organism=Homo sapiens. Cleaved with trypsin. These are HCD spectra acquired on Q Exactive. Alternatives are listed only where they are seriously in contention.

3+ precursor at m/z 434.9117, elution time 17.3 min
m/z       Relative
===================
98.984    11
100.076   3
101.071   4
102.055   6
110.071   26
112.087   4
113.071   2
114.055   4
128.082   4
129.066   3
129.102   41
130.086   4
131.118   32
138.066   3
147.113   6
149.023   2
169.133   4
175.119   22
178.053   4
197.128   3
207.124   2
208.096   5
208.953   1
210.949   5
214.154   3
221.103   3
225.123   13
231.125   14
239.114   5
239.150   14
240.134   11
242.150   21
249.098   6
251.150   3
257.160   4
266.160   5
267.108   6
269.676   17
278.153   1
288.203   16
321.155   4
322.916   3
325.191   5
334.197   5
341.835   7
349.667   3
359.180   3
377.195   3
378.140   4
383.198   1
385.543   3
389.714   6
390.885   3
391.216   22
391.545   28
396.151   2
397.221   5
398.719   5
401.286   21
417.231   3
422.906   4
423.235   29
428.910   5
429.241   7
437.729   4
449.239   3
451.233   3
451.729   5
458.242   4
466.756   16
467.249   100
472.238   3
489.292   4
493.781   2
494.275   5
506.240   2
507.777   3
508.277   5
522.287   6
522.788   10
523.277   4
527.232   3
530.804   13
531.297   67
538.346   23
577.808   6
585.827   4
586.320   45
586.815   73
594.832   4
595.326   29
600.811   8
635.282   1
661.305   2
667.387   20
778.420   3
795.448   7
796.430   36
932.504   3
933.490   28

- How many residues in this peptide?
  Number of residues: 10.

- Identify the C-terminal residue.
  Arginine, R.

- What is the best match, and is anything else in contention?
  IQKHQ(deam)EHILR [99%]

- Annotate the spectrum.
  101.071 immonium Q, 102.055 immonium E, 110.071 immonium H, 112.087 immonium R-NH3, 175.119 y_1, 214.154 a_2, 225.123 b_2-NH3, 239.114 internal-HQ(deam)-CO, 242.150 b_2, 251.150 internal-HI, 257.160 internal-QK, 266.160 internal-KH, 267.108 internal-HQ(deam), 269.676 y_4++, 288.203 y_2, 325.191 y_5-H2O++, 334.197 y_5++, 378.140 internal-HQ(deam)E-H2O, 383.198 b_6++, 389.714 y_6-H2O++, 396.151 internal-HQ(deam)E, 397.221 y_9+++, 398.719 y_6++, 401.286 y_3, 428.910 prec-H2O+++, 429.241 prec-NH3+++, 451.729 b_7++, 458.242 y_7-H2O++, 467.249 y_7++, 489.292 b_4-H2O, 522.287 y_8-H2O++, 522.788 y_8-NH3++, 531.297 y_8++, 538.346 y_4, 586.320 y_9-H2O++, 586.815 y_9-NH3++, 595.326 y_9++, 667.387 y_5, 778.420 y_6-H2O, 796.430 y_6, 933.490 y_7